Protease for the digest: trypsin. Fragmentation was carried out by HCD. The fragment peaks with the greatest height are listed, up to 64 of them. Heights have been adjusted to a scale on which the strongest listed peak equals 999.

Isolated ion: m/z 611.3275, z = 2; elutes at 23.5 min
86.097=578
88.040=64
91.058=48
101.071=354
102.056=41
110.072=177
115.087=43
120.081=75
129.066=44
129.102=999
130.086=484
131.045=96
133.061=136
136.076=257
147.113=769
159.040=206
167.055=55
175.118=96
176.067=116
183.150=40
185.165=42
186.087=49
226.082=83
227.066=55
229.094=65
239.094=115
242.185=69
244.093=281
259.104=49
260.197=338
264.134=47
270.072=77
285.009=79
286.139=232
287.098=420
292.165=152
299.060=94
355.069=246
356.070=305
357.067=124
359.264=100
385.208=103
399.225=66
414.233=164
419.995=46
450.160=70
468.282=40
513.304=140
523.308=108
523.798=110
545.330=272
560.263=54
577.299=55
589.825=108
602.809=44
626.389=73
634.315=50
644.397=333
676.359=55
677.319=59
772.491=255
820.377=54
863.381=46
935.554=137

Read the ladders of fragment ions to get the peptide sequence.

Precursor m/z = 611.3275, charge = 2+, neutral mass = 1220.640 Da.

Here is the y series, read from the C-terminus and starting from water plus a proton (19.018):
y1 147.113: +128.095 = K
y2 260.197: +113.084 = L/I
y3 359.264: +99.067 = V
y 545.330: +186.066 = a gap (could be W, or A + D, or E + G, in either order)
y 644.397: +99.067 = V
y 772.491: +128.094 = K
y 935.554: +163.063 = Y
End of the y ladder to MH+: 286.09 = a gap, left open

b ions read from the N-terminal end; the starting point is a proton (1.007):
b1 159.040: +158.033 = D with the terminal +43.01
b2 287.098: +128.058 = Q
b3 450.160: +163.062 = Y
b5 677.319: +227.159 = a gap (could be K + V, in either order)
b 863.381: +186.062 = a gap (could be W, or A + D, or E + G, in either order)
Subtracting water and the last b ion from MH+: 340.26 = a gap, left open

The steps fix [Carbamyl]-DQYKV[186.062 Da]VLK, where a mass stands for residues that they leave open. Read L as L or I.

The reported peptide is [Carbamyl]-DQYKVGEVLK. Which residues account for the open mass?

186.062 = GE (calculated 186.064)
The peptide's calculated mass is 1220.640 Da.

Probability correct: 99%
Interpreted peaks: 86.097 immonium L/I | 88.040 immonium D | 101.071 immonium Q | 102.056 immonium E | 129.102 y1-H2O+ | 130.086 y1-NH3+ | 131.045 a1+ | 136.076 immonium Y | 147.113 y1+ | 159.040 b1+ | 242.185 y2-H2O+ | 259.104 a2+ | 260.197 y2+ | 270.072 b2-NH3+ | 286.139 int(VGE) | 287.098 b2+ | 292.165 int(YK) | 359.264 y3+ | 385.208 int(VGEV) | 399.225 int(GEVL) | 414.233 int(KVGE) | 450.160 b3+ | 468.282 y8++ | 523.308 y9-H2O++ | 523.798 y9-NH3++ | 545.330 y5+ | 602.809 prec-NH3++ | 626.389 y6-H2O+ | 644.397 y6+ | 677.319 b5+ | 772.491 y7+ | 863.381 b7+ | 935.554 y8+